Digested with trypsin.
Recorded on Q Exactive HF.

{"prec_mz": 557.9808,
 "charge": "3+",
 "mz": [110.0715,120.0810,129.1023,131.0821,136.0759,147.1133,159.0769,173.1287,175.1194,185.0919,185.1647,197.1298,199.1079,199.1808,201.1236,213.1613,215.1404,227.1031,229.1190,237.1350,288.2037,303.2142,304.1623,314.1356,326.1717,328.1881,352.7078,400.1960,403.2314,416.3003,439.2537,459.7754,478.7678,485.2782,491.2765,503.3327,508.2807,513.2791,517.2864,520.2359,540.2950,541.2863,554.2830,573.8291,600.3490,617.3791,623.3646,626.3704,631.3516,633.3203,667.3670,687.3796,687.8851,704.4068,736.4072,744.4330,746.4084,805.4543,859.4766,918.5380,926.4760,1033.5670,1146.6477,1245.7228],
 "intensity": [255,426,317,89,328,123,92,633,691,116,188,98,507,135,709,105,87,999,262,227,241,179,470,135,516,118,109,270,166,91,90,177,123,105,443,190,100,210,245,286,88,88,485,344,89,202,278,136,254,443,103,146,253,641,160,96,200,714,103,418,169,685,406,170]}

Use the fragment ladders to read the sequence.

Precursor at m/z 557.9808 and 3+, hence neutral mass 1670.921 Da.

Take water plus a proton (19.018) as the start and read the y series from the C-terminus:
y1 175.1194: +156.1016 = R
y2 303.2142: +128.0948 = K
y3 416.3003: +113.0861 = L/I
y4 503.3327: +87.0324 = S
y5 617.3791: +114.0464 = N
y6 704.4068: +87.0277 = S
y7 805.4543: +101.0475 = T
y8 918.5380: +113.0837 = L/I
y9 1033.5670: +115.0290 = D
y10 1146.6477: +113.0807 = L/I
y11 1245.7228: +99.0751 = V
From the final y ion to the full peptide (MH+): 426.21 = an open gap

Sequence with mass gaps: <426.21>VLDLTSNSLKR. L is written for L/I.

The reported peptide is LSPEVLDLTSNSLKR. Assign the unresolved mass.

LSPE weighs 426.211, for the gap of 426.21.
Whole peptide: calculated 1670.920 Da, measured 1670.921.

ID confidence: 99%
Assignments: 227.1031 internal PE; 805.4543 y7; 201.1236 b2; 175.1194 y1; 1033.5670 y9; 704.4068 y6; 173.1287 a2; 326.1717 internal PEV; 199.1079 internal PE-CO; 554.2830 internal PEVLD; 491.2765 y13³⁺; 918.5380 y8; 1146.6477 y10; 573.8291 y10²⁺; 623.3646 y11²⁺; 229.1190 internal EV; 687.8851 y12²⁺; 517.2864 y9²⁺; 617.3791 y5; 503.3327 y4; 185.1647 internal VL-CO; 303.2142 y2; 459.7754 y8²⁺; 1245.7228 y11; 403.2314 y7²⁺; 736.4072 y13²⁺; 687.3796 y6-NH3; 314.1356 internal SPE; 328.1881 internal VLD; 185.0919 internal SP; 352.7078 y6²⁺; 213.1613 internal VL; 667.3670 internal PEVLDL; 508.2807 b5-H2O; 197.1298 internal LT-H2O; 416.3003 y3; 439.2537 internal PEVL; 600.3490 y5-NH3; 215.1404 internal LT